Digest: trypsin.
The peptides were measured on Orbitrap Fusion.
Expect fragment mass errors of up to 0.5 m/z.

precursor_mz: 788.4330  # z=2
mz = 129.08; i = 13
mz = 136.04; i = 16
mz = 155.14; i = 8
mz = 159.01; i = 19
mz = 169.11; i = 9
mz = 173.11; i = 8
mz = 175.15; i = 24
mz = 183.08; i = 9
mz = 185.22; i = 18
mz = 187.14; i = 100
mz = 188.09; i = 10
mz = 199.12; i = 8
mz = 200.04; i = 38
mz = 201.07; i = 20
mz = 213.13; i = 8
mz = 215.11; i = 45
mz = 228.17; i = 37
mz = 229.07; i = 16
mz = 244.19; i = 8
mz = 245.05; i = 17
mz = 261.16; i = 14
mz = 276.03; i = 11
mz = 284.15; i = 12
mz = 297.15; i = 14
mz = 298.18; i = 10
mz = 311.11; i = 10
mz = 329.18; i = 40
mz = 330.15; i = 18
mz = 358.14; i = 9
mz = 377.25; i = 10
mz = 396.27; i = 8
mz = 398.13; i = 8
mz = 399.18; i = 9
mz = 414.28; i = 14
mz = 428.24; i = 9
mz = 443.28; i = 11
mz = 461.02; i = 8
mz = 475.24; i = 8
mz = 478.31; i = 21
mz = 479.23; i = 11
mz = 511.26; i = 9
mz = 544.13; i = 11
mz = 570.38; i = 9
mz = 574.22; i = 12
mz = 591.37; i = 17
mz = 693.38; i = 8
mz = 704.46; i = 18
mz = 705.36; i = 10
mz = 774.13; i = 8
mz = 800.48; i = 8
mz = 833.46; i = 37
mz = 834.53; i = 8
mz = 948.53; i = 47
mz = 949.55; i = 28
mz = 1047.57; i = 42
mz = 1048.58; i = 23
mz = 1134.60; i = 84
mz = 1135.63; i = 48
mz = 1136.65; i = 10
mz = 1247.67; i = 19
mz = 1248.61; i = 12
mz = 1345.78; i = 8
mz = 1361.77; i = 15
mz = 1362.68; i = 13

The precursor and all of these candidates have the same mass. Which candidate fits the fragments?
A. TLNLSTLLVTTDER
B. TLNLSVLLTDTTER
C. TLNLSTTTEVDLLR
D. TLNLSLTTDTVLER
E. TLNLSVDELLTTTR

Choose E, TLNLSVDELLTTTR.

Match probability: 0.99
Ions assigned:
a2	187.14
y10	1134.60
y10 iso1	1135.63
y8	948.53
b2	215.11
y9	1047.57
b3	329.18
y7	833.46
y8 iso1	949.55
y1	175.15
y9 iso1	1048.58
y4	478.31
y11	1247.67
y6	704.46
y5	591.37
y12	1361.77
a4	414.28
y12 iso1	1362.68
y11 iso1	1248.61
y2	276.03
y3	377.25
b3-H2O	311.11
y6 iso1	705.36
b5-H2O	511.26
y7 iso1	834.53